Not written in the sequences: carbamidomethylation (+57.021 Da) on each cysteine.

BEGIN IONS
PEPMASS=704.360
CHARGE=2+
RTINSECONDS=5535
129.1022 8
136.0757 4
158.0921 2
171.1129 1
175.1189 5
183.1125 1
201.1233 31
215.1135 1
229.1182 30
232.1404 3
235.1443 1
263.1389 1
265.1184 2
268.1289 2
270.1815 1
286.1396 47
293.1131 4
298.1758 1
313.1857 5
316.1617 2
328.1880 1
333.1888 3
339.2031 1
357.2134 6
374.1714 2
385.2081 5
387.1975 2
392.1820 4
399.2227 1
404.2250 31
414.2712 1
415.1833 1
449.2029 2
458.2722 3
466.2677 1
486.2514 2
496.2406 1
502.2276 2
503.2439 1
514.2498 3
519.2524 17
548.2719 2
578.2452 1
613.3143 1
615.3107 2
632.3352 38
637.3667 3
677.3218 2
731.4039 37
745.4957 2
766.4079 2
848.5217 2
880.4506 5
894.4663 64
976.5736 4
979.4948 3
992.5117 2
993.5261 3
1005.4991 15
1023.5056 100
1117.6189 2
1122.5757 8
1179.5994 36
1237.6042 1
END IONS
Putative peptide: DLGVEYVIDATGR (99%)
Modified residues: none; Formula: C61H98N16O22; Monoisotopic mass: 1406.7042 Da; Explained intensity: 89%; Bonds covered: 11 of 12; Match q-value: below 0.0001
What each peak is: 1023.51 y9, 894.47 y8, 286.14 b3, 632.34 y6, 731.40 y7, 1179.60 y11, 201.12 a2, 404.23 y4, 229.12 b2, 519.25 y5, 1005.50 y9-18, 1122.58 y10, 357.21 a4, 385.21 b4, 175.12 y1, 136.08 imm. Y, 392.18 int(VEY), 293.11 int(EY), 333.19 y3, 514.25 b5, 232.14 y2, 316.16 y3-17, 265.12 int(EY-28), 502.23 y5-17, 387.20 y4-17, 449.20 int(GVEY), 158.09 y1-17, 374.17 int(VEY-18), 615.31 y6-17, 268.13 b3-18, 215.11 y2-17, 263.14 int(YV), 496.24 b5-18, 235.14 int(YV-28), 399.22 int(LGVE), 270.18 int(LGV), 171.11 int(LG), 328.19 int(VID)

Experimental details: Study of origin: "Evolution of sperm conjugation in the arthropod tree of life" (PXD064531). Sample details: organism: Cuerna striata; material: spermatostyles (pooled from several males); extract: SDS-PAGE gel slice, in-gel tryptic digest; fraction: gel slice 4. Proteolytic enzyme: trypsin. MS instrument: Orbitrap Fusion Lumos.